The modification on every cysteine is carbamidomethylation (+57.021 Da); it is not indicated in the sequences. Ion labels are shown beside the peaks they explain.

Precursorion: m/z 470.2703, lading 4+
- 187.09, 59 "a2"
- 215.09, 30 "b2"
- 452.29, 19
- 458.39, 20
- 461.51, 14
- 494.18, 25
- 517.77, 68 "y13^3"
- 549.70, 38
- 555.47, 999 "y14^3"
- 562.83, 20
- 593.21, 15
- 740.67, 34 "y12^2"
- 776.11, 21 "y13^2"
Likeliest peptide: TIIALQHLLLNYNHSK, fairly confident, 90%
Modifications: none | Chemical formula: C86H140N24O23 | Monoisotopic mass: 1877.0523 Da | Mass error: -0.1 ppm | Share of listed intensity explained: 89% | Cleavages seen: 3 of 15 | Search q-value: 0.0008 | Protein match: ADP-ribose pyrophosphatase (NWMN_1407, A0A0H3K893) | Residues: 165-180 | Organism: Staphylococcus aureus | Order not shown by the fragments: T1-I2, L5-K16

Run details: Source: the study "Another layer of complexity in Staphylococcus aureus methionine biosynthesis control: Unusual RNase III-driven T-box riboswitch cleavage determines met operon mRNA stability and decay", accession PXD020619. Sample origin: Staphylococcus aureus subsp. aureus str. Newman. Experimental condition: strain: Newman; material: cells; medium: chemically defined medium without methionine; treatment: methionine addition after methionine deprivation; dose: 10 mM methionine. Digestion was done with trypsin. Expect fragment mass errors of up to 0.5 m/z.